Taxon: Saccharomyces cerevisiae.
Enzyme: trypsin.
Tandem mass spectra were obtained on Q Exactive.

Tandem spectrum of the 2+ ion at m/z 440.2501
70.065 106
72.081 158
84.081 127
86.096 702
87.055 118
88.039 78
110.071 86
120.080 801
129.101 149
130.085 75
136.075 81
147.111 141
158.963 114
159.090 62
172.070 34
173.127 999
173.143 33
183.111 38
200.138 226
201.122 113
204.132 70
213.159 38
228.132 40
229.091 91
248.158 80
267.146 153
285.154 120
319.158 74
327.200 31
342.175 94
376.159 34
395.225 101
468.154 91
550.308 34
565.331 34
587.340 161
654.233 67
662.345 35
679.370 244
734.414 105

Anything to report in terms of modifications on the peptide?
None to report.

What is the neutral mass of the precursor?
Neutral mass = 2 × (m/z − 1.00728) = 878.486 Da.

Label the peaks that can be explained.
{"147.111": "y1 +K", "248.158": "y2 +T", "395.225": "y3 +F", "565.331": "y5 +GL", "679.370": "y6 +N", "201.122": "b2 +SL", "129.101": "y1-18", "130.085": "y1-17", "662.345": "y6-17", "183.111": "b2-18", "173.127": "a2", "172.070": "int(NG)", "200.138": "int(LN-28)", "228.132": "int(LN)", "285.154": "int(LNG)", "84.081": "K-17 immonium", "86.096": "L/I immonium", "87.055": "N immonium", "120.080": "F immonium"}

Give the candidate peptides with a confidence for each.
SLNGLFTK, probability 99%

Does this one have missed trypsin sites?
No.

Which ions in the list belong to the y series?
y1, y2, y3, y5 and y6.